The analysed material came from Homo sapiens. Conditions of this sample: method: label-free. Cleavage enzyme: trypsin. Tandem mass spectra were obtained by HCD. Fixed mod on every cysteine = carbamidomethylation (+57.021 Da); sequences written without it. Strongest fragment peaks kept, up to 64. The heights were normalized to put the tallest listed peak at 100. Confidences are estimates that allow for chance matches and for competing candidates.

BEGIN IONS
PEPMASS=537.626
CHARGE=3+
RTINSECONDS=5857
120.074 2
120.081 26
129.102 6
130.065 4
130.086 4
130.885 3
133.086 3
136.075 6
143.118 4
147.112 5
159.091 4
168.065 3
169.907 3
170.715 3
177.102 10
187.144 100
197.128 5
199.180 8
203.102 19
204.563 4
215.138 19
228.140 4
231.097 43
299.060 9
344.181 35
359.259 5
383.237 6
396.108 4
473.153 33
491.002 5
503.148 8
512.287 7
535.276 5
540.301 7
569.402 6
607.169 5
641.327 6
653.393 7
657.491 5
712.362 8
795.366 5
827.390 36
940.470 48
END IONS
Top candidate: TLTELILDAQ(deam)EHVK - 98%
Mods: deamidation on Q10
Calculated monoisotopic mass: 1609.8563 Da
Bond coverage: 8 of 13
From protein: Nucleolar transcription factor 1 (UBTF, P17480)
Protein positions: 84-97
Species: Homo sapiens
Stretches of unproven order: T1-L2, T3-I6, H12-V13
What each peak is:
ion	m/z
y1 +K	147.11
y3 +HV	383.24
y4 +E	512.29
y5 +Q(deam)	641.33
y6 +A	712.36
y7 +D	827.39
y8 +L	940.47
b2 +TL	215.14
y1-H2O	129.10
y1-NH3	130.09
b2-H2O	197.13
b5-H2O	540.30
b6-H2O	653.39
a2	187.14
internal TE-CO	203.10
internal TE	231.10
internal LTE	344.18